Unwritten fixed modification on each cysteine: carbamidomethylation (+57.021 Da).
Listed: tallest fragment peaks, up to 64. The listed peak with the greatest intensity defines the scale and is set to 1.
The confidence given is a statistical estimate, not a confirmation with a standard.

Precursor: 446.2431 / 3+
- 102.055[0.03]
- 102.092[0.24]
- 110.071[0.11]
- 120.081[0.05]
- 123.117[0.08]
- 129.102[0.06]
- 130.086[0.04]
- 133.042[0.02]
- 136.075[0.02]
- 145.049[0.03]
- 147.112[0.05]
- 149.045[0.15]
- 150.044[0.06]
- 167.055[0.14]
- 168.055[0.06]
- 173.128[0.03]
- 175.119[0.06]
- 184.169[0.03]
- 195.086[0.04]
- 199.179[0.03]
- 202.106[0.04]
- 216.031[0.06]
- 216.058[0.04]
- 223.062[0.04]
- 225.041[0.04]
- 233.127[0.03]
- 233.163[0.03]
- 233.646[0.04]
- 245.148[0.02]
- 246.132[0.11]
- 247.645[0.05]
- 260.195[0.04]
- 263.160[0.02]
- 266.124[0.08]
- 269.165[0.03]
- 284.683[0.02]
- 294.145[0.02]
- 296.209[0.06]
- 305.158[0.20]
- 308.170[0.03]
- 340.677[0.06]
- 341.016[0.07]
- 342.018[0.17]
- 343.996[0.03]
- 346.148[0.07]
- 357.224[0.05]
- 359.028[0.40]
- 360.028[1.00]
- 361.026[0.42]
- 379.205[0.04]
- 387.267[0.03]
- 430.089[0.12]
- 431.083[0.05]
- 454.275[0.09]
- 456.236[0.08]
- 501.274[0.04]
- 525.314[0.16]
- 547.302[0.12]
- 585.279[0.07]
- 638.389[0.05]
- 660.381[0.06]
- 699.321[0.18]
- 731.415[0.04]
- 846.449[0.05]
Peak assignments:
immonium E: 102.055
immonium H: 110.071
y1-H2O: 129.102
y1-NH3: 130.086
immonium C(cam): 133.042
y1: 147.112
y2: 260.195
y5 2+: 263.160
b2: 296.209
y4: 454.275
b3: 456.236
y5: 525.314
b4: 585.279
y6: 638.389
b5: 699.321
Peptide: (+26.02)-RLCENIAGHLK, probability 0.80

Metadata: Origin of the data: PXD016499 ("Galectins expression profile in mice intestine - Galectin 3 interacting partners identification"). The analysed material came from Mus musculus. Sample details: strain: C57BL/6; material: jejunum enterocytes. For digestion, trypsin was used. Tandem mass spectra were obtained by HCD.